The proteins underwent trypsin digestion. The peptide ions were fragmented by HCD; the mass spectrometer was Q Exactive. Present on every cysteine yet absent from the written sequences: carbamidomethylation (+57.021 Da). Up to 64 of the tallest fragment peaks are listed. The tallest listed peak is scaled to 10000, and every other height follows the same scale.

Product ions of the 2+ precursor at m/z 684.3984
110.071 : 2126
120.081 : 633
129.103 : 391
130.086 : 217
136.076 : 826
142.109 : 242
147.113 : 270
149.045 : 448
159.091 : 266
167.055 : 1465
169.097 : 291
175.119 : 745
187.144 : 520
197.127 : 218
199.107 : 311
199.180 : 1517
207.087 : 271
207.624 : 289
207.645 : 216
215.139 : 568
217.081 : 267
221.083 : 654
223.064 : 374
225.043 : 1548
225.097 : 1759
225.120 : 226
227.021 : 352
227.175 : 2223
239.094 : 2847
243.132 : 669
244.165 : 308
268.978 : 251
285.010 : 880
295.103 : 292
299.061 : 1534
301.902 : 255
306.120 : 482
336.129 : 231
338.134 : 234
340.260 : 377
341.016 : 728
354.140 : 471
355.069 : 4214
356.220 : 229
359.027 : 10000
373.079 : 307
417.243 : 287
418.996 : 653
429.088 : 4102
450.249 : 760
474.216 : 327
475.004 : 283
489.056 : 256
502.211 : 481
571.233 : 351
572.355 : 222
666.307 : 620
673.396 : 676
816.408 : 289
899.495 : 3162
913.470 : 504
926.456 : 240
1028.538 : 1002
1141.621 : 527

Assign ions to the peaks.
175.119 → y1
199.180 → a2
227.175 → b2
340.260 → b3
450.249 → y9^2
572.355 → y6
673.396 → y7
899.495 → y9
1028.538 → y10
1141.621 → y11

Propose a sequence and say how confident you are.
#1 LLIEPETAALAAR (confidence 99%)

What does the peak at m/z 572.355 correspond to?
The signal at m/z 572.355 is annotated y6: the last 6 residues (AALAAR), charge 1+.